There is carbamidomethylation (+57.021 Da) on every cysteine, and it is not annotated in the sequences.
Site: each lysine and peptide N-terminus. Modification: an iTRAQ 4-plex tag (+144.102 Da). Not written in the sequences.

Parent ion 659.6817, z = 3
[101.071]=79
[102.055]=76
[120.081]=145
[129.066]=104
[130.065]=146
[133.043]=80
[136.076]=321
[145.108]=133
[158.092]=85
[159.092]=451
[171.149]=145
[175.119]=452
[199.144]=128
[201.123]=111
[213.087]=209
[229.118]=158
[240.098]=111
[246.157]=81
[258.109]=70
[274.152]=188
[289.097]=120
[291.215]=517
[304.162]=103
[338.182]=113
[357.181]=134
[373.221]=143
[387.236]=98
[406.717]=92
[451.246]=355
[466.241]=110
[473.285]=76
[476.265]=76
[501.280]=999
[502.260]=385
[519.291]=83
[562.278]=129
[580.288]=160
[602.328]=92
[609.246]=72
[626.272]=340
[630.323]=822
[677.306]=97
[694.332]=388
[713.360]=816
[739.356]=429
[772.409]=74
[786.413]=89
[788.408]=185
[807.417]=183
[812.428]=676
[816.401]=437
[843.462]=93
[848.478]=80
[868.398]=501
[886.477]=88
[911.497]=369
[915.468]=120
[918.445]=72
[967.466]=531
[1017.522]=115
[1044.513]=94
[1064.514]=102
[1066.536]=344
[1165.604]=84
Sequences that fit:
1. EVQPDVVVVELCQYR (prob. 0.99)
Calculated monoisotopic mass: 1976.0159 Da
Precursor error: +3.7 ppm
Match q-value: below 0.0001
Observed mass: 1976.023 Da
Ion assignments:
- imm Q, 101.07
- imm E, 102.06
- imm C(cam), 133.04
- imm Y, 136.08
- intact tag, 145.11
- y1-NH3, 158.09
- internal VV-CO, 171.15
- y1, 175.12
- internal VV, 199.14
- internal VE-CO, 201.12
- internal PD, 213.09
- internal VE, 229.12
- a1, 246.16
- b1, 274.15
- internal CQ, 289.10
- y2, 338.18
- b2, 373.22
- y3, 466.24
- a3, 473.29
- b3, 501.28
- y4-NH3, 609.25
- y4, 626.27
- b5, 713.36
- y5, 739.36
- b6, 812.43
- y6, 868.40
- b7, 911.50
- y7, 967.47
- y8, 1066.54
- y9, 1165.60

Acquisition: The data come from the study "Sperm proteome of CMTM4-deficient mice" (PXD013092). Sample source (organism): Mus musculus. The sample: material: sperm; itraq mix: Cmtm4 knockout and wild type. Cleaved with trypsin. These spectra were measured on Q Exactive.